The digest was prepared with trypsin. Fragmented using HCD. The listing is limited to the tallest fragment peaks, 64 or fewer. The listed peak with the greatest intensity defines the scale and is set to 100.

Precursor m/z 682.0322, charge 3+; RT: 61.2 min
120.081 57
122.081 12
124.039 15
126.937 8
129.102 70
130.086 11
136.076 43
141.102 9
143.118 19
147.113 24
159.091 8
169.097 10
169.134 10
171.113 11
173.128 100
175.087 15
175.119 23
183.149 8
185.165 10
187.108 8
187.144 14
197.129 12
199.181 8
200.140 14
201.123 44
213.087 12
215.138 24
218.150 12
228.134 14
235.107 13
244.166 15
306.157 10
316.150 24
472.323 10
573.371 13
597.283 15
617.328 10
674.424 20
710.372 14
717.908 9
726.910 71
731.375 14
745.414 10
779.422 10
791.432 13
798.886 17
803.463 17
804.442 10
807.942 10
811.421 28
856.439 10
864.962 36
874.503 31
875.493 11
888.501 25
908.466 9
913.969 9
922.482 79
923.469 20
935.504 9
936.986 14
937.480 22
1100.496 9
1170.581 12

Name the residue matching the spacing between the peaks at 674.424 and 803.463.
Taking the difference yields 129.039, in agreement with glutamate (E), residue mass 129.043.

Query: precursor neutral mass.
2043.075 Da, where the mass equals 3 times (m/z − 1.00728).

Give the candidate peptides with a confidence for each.
  SLDFEPRDPIAETTVVVR, probability 0.99

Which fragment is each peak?
mz,ion
175.12,y(1) +R
472.32,y(4) +VVV
573.37,y(5) +T
674.42,y(6) +T
803.46,y(7) +E
874.50,y(8) +A
726.91,y(13)^2+
791.43,y(14)^2+ +E
864.96,y(15)^2+ +F
922.48,y(16)^2+ +D
201.12,b(2) +SL
316.15,b(3) +D
1170.58,b(10)
717.91,y(13)-18^2+
913.97,y(16)-17^2+
173.13,a(2)
213.09,internal-DP
120.08,immonium F
Probably mixed in: APVTFTPDSDSITIDFTSK, 3+, precursor 681.34. Ions: y(1) 147.11, b(2) 169.10, y(5) 597.28, b(6) 617.33, y(6) 710.37, y(7) 811.42